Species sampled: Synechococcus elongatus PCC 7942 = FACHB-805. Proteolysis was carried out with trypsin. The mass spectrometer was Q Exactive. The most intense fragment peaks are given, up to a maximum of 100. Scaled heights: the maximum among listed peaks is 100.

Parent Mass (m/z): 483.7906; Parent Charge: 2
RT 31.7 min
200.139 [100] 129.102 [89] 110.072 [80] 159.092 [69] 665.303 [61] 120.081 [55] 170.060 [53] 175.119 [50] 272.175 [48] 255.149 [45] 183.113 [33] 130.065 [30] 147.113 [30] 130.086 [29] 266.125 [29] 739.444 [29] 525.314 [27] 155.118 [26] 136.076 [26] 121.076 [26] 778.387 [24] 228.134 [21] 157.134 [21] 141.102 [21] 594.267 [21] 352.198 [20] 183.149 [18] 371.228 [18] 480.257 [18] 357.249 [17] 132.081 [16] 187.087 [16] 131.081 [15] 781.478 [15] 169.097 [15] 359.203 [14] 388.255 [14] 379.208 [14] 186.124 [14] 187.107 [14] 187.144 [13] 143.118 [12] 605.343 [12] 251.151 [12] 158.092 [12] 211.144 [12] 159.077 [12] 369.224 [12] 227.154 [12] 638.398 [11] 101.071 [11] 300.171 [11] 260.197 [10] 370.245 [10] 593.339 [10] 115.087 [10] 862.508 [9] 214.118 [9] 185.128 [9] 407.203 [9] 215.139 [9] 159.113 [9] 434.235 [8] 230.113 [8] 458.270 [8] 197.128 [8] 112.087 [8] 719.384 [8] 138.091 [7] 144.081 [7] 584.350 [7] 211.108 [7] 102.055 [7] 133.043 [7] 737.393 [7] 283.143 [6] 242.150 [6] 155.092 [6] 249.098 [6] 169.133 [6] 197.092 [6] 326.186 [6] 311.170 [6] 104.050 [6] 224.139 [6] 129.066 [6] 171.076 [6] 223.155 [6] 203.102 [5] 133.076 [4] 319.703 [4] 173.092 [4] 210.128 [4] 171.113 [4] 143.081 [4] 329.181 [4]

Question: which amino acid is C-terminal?
That is lysine (K).

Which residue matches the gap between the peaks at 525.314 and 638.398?
Difference 113.084, in line with leucine or isoleucine (L/I) (residue mass 113.084).

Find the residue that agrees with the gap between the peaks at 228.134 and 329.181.
Observed difference: 101.047. Matching residue: threonine (T). Residue mass: 101.048.

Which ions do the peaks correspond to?
147.113 y1+ +K, 260.197 y2+ +L, 388.255 y3+ +Q, 525.314 y4+ +H, 638.398 y5+ +L, 319.703 y5++, 739.444 y6+ +T, 228.134 b2+ +NL, 329.181 b3+ +T, 129.102 y1-H2O+, 130.086 y1-NH3+, 370.245 y3-H2O+, 371.228 y3-NH3+, 211.108 b2-NH3+, 311.170 b3-H2O+, 200.139 a2+, 352.198 int TLH, 379.208 int LHQ, 480.257 int TLHQ, 101.071 immonium Q, 110.072 immonium H

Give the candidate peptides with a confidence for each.
NLTLHQLK [confident]
Further peaks fit a co-eluting peptide: WLAC[Carbamidomethyl]GTTR (2+, m/z 482.74): 175.119 y1+, 300.171 b2+, 434.235 y4+, 594.267 y5+, 665.303 y6+, 778.387 y7+